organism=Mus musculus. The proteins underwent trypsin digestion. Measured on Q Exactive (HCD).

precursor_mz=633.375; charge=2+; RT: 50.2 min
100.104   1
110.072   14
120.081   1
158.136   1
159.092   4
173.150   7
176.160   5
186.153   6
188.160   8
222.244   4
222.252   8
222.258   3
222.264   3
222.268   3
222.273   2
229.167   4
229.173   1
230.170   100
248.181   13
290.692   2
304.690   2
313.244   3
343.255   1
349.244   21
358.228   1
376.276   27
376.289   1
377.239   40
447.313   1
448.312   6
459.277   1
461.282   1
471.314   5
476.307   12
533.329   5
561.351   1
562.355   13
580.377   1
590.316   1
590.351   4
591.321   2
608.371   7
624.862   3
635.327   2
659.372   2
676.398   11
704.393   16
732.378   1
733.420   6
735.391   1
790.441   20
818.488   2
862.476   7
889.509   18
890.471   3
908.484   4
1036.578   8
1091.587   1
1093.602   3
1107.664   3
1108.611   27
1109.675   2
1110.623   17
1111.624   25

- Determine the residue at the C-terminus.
  K, lysine.

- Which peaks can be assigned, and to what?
  120.081 is imm F; 159.092 is imm W; 230.170 is cleaved tag; 349.244 is a1; 376.276 is y1; 377.239 is b1; 448.312 is a2; 476.307 is b2; 533.329 is b3; 562.355 is y2; 590.351 is b4; 624.862 is precursor-17^2+; 659.372 is y3-17; 676.398 is y3; 704.393 is b5; 733.420 is y4; 790.441 is y5; 862.476 is a6; 889.509 is y6; 890.471 is b6

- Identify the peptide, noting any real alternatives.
  [+229.1629]-FVGGNWK[+229.1629]
Probability correct: 99%

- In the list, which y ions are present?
  y1, y2, y3, y4, y5 and y6.

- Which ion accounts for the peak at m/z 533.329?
  Ion: b3. m/z: 533.329. Corresponds to the first 3 residues (FVG), charge 1+.